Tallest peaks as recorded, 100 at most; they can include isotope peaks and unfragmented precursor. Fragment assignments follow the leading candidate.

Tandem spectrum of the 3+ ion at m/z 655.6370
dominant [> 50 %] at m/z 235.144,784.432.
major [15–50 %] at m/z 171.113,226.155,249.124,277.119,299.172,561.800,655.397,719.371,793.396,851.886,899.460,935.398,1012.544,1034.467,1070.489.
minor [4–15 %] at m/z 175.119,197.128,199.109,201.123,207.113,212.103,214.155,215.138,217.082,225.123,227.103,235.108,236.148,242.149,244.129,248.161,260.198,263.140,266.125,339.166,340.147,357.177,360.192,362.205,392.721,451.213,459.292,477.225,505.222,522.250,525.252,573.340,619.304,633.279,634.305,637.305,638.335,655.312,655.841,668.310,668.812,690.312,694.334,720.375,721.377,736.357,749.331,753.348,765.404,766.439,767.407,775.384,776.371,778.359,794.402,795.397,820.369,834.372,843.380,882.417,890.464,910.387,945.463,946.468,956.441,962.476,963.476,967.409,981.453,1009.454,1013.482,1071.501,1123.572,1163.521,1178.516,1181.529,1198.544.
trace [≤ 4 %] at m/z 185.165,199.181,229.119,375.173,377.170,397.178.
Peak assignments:
- 248.16: y2
- 362.21: y3
- 736.36: y6
- 793.40: y7
- 956.44: y8
- 1013.48: y9
- 1070.49: y10
- 1198.54: y11
- 668.31: y12 2+
- 778.36: y14 2+
- 851.89: y15 2+
- 263.14: b2
- 1009.45: b9
- 505.22: b9 2+
- 775.38: y7-H2O
- 776.37: y7-NH3
- 1181.53: y11-NH3
- 843.38: y15-NH3 2+
- 749.33: b6-H2O
- 375.17: b6-H2O 2+
- 935.40: b8-NH3
- 235.14: a2
- 981.45: a9
- 236.15: a2 isotope
- 668.81: y12 2+ isotope
- 794.40: y7 isotope
- 1071.50: y10 isotope
Sequences that fit:
* YVFGYHQGGYGPNYNTK, probability 99%
Modifications: none
Chemical formula: C92H121N23O26
Calculated monoisotopic mass: 1963.8853 Da
Precursor mass error: +2.0 ppm
Matched intensity: 27%
Bonds covered: 11 of 16
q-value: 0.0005
Neutral mass: 1963.889 Da
Residues whose order the peaks leave open: Y1-V2, G4-Y5, P12-Y14, T16-K17

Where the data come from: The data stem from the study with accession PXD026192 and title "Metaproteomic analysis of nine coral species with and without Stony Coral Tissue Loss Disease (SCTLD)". Sample details: organism: Pseudodiploria clivosa; material: coral nubbin (tissue with skeleton). Proteins were proteolysed with trypsin. Source instrument: Orbitrap Fusion Lumos.